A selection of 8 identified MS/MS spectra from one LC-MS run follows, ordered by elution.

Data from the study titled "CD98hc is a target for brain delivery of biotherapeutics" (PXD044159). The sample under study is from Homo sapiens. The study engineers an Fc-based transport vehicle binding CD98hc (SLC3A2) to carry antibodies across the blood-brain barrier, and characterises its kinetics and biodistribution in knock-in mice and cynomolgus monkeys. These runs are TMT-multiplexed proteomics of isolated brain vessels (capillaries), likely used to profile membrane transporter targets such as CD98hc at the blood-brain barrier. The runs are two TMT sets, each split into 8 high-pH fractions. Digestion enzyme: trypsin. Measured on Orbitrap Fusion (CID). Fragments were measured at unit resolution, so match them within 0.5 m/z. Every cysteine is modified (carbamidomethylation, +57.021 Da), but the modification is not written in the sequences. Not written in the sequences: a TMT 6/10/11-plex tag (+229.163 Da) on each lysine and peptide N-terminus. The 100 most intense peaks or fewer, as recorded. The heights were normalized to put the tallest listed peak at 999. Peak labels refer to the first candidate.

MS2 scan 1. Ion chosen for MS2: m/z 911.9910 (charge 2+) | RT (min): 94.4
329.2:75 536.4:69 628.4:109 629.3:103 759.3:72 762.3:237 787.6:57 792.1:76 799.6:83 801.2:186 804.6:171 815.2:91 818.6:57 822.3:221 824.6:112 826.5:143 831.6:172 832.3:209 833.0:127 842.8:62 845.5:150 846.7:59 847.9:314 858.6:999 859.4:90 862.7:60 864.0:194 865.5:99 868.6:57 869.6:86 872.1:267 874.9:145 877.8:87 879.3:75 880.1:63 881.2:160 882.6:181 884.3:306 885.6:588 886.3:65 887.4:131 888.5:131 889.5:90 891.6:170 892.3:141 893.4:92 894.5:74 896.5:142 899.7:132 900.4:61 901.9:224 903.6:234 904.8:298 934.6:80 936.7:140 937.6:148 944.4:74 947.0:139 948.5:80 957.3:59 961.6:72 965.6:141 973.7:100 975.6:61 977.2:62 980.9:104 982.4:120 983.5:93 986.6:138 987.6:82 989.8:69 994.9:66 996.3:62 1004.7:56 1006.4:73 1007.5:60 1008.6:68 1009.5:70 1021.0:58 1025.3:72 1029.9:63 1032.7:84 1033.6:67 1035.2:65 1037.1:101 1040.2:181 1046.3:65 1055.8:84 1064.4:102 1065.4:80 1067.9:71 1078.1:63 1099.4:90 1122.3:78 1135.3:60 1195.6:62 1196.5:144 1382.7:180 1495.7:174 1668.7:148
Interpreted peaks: {"329.2": "b1", "536.4": "y2", "628.4": "b3", "759.3": "b4", "869.6": "b5-H2O", "887.4": "b5", "936.7": "y6", "944.4": "b6", "1064.4": "y7", "1065.4": "y7 isotope", "1195.6": "y8"}
Candidate: VLWMQGSQQCK
Posterior probability: 0.90

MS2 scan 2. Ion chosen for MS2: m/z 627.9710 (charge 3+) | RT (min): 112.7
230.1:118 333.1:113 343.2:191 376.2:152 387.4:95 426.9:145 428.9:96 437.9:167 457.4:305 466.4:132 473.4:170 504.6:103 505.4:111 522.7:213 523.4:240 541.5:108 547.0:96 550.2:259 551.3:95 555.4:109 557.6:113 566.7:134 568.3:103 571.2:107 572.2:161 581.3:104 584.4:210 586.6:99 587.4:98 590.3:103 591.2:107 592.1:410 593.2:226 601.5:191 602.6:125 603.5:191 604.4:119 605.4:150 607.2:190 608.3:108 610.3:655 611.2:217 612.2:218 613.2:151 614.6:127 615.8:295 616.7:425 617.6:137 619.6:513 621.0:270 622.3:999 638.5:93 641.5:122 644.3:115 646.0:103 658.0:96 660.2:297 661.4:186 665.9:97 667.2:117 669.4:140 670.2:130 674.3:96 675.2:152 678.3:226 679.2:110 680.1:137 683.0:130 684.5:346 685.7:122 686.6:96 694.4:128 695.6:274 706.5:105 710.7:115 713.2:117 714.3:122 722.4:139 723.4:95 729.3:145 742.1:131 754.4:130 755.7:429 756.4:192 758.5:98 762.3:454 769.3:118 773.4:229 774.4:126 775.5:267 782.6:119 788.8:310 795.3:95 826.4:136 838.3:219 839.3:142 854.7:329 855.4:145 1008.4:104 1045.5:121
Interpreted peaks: {"333.1": "y3 or a1", "457.4": "b7-H2O++", "466.4": "b7++", "550.2": "y5", "551.3": "y5 isotope", "555.4": "y10++", "622.3": "parent-H2O+++", "660.2": "b4 or y6-H2O", "678.3": "y6", "679.2": "y6 isotope", "773.4": "b5", "774.4": "b5 isotope", "775.5": "b12++", "838.3": "y7", "839.3": "y7 isotope", "854.7": "b14++", "1008.4": "y9"}
Candidate: MPAMLTGLCQGCGTR
Posterior probability: 0.99

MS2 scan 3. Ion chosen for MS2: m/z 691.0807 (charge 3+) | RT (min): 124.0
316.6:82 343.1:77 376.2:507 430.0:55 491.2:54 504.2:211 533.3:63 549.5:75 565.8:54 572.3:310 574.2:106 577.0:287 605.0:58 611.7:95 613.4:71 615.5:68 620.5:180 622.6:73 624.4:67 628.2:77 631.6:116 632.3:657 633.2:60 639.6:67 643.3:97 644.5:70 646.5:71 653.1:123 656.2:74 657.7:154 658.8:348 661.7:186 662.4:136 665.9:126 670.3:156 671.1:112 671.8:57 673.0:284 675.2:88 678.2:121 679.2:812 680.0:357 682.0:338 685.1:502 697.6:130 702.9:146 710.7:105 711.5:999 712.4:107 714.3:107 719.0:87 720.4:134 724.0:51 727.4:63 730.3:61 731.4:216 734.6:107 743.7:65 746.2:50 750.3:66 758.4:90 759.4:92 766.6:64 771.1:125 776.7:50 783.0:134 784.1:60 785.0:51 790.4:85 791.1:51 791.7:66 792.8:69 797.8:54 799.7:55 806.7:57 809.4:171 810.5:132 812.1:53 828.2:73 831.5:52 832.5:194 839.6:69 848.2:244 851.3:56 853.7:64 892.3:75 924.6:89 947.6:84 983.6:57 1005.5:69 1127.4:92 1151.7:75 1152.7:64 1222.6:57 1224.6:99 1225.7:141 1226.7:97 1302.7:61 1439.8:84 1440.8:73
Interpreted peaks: {"343.1": "b1", "376.2": "y1", "504.2": "y2", "574.2": "y9++", "577.0": "b10++", "620.5": "b11++", "631.6": "y10++", "632.3": "y3", "633.2": "y3 isotope", "685.1": "parent-H2O+++", "711.5": "b13-H2O++", "720.4": "b13++", "731.4": "y4", "832.5": "y5", "924.6": "b7", "1439.8": "b13", "1440.8": "b13 isotope"}
Candidate: LGIAILNGGNSTVQQK
Posterior probability: 0.99

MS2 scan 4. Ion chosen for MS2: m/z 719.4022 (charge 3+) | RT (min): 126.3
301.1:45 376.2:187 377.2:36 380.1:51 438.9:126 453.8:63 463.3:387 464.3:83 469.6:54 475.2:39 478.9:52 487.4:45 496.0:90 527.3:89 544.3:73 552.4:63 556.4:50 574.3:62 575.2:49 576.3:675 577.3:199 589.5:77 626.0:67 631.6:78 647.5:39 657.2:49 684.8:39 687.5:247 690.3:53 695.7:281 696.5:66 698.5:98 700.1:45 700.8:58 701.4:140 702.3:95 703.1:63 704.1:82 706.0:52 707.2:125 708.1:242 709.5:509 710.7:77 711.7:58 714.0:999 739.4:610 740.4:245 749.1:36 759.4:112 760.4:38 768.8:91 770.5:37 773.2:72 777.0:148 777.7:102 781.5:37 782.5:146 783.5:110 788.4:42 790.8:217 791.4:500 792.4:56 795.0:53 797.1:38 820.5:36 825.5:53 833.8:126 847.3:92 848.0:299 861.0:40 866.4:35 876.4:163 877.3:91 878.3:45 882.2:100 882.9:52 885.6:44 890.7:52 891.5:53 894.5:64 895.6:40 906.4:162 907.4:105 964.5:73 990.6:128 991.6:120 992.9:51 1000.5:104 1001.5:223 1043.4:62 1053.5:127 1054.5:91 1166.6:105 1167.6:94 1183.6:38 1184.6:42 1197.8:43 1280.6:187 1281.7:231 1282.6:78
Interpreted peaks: {"376.2": "y1", "377.2": "y1 isotope", "438.9": "y5++", "453.8": "b7++", "463.3": "y2", "464.3": "y2 isotope", "475.2": "b3", "496.0": "y6++", "527.3": "b8++", "552.4": "y7++", "574.3": "b4", "576.3": "y3", "577.3": "y3 isotope", "709.5": "b11++", "739.4": "y4", "740.4": "y4 isotope", "759.4": "b6", "760.4": "b6 isotope", "790.8": "b12++", "847.3": "b13++", "876.4": "y5", "877.3": "y5 isotope", "906.4": "b7", "907.4": "b7 isotope", "990.6": "y6", "1053.5": "b8", "1054.5": "b8 isotope", "1166.6": "b9", "1167.6": "b9 isotope", "1280.6": "b10"}
Candidate: SASVQGFFLNHYLSK
Posterior probability: 0.99

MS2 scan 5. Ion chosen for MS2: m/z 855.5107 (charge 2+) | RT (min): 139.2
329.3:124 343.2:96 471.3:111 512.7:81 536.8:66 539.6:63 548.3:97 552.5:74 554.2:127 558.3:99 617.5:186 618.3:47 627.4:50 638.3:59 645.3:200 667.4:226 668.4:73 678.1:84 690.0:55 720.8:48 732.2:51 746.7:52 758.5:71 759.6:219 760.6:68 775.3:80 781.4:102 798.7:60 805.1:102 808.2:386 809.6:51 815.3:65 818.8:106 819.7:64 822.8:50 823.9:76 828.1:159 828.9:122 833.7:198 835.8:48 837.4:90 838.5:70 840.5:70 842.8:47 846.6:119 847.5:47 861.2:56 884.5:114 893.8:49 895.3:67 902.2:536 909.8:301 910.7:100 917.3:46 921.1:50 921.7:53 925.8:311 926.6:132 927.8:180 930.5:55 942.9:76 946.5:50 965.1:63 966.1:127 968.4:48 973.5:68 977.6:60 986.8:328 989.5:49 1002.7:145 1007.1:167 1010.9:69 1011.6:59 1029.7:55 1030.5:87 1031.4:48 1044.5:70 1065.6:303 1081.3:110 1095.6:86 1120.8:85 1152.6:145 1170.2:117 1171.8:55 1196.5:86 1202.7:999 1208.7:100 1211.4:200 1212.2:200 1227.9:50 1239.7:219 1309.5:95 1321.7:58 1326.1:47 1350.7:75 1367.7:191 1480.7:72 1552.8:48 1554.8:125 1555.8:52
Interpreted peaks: {"343.2": "b1", "471.3": "b2", "558.3": "b3", "627.4": "b4-H2O", "645.3": "b4", "846.6": "parent-H2O++", "1065.6": "y10", "1095.6": "b9", "1152.6": "y11", "1208.7": "b10", "1239.7": "y12", "1321.7": "b11", "1350.7": "y13-NH3", "1367.7": "y13"}
Candidate: LQSSPNPAALLTLR
Posterior probability: 0.90

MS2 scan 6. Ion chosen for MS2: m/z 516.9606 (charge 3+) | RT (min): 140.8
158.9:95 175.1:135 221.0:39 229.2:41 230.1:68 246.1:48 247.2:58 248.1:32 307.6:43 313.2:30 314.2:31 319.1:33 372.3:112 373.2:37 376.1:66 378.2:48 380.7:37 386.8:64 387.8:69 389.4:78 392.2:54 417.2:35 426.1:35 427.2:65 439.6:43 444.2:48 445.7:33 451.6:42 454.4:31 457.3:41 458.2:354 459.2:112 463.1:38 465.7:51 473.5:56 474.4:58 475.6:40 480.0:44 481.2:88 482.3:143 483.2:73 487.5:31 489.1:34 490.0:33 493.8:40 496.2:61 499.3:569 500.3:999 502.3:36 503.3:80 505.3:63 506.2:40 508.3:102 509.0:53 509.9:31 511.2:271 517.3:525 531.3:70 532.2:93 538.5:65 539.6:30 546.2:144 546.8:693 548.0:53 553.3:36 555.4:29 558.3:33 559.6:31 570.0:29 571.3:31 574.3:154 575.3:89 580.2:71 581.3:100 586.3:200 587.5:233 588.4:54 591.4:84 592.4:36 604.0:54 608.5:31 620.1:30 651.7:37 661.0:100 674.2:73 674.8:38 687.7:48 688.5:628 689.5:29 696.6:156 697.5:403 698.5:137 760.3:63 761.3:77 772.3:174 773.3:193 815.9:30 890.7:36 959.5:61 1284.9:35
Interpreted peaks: {"158.9": "imm. W", "175.1": "y1", "444.2": "y3", "458.2": "b2", "459.2": "b2 isotope", "482.3": "y6++", "511.2": "parent-H2O+++", "546.2": "y8++", "574.3": "y4-NH3", "586.3": "b4", "591.4": "y4", "592.4": "y4 isotope", "772.3": "b5"}
Candidate: LDGAWWFLRR
Posterior probability: 0.99

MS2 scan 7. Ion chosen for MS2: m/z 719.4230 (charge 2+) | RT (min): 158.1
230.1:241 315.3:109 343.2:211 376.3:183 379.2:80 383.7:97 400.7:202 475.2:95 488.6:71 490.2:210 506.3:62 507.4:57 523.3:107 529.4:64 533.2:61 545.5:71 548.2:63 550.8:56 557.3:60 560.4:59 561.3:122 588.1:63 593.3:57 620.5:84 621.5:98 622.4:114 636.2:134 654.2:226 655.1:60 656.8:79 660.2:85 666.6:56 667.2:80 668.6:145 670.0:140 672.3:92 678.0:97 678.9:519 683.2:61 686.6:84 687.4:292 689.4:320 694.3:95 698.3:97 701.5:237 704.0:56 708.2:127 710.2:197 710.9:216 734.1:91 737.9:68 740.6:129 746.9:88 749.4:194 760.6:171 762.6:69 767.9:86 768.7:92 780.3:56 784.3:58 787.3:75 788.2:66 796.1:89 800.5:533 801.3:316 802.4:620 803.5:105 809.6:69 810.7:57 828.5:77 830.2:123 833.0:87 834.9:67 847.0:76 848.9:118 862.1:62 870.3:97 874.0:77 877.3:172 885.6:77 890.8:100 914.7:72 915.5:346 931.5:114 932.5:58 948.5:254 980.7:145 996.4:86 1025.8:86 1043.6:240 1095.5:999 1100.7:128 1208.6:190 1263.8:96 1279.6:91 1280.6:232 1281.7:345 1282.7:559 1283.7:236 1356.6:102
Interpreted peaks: {"315.3": "a1", "343.2": "b1", "490.2": "b2", "523.3": "y4", "533.2": "a3", "548.2": "y9++", "561.3": "b3", "636.2": "y5", "672.3": "b4-NH3", "689.4": "b4", "710.2": "parent-H2O++", "749.4": "y6", "802.4": "b5", "803.5": "b5 isotope", "877.3": "y7", "915.5": "b6", "931.5": "y8-NH3", "932.5": "y8-NH3 isotope", "948.5": "y8", "1043.6": "b7", "1095.5": "y9", "1100.7": "b8", "1263.8": "b9"}
Candidate: LFAQLLQGYR
Posterior probability: 0.99

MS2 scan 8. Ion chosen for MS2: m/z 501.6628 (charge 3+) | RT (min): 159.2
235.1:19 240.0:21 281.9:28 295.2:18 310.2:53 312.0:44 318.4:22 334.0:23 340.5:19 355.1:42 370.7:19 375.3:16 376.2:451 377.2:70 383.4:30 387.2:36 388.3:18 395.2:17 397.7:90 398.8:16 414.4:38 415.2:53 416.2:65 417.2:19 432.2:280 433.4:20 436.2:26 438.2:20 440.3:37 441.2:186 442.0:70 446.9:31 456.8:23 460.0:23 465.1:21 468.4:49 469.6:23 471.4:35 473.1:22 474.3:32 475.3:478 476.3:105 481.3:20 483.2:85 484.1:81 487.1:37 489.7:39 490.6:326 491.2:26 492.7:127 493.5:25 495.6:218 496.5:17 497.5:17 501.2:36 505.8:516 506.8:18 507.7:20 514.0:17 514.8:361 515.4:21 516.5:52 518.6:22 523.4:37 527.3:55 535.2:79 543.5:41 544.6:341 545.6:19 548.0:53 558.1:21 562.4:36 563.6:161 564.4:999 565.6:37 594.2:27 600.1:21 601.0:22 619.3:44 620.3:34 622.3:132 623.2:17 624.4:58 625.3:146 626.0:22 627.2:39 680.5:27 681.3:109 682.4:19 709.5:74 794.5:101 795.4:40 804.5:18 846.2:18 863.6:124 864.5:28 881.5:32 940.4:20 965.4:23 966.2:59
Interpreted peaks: {"376.2": "y1", "377.2": "y1 isotope", "397.7": "b6++", "432.2": "b7-H2O++", "440.3": "y6++", "441.2": "b7++", "475.3": "y2", "476.3": "y2 isotope", "483.2": "a3", "495.6": "parent-H2O+++", "505.8": "b8-H2O++", "514.8": "b8++", "564.4": "b9++", "622.3": "y3", "623.2": "y3 isotope", "624.4": "b4", "681.3": "b5", "682.4": "b5 isotope", "709.5": "y4", "794.5": "b6", "795.4": "b6 isotope", "863.6": "b7-H2O", "864.5": "b7-H2O isotope", "881.5": "b7"}
Candidate: ALPIGISFVK
Posterior probability: 0.99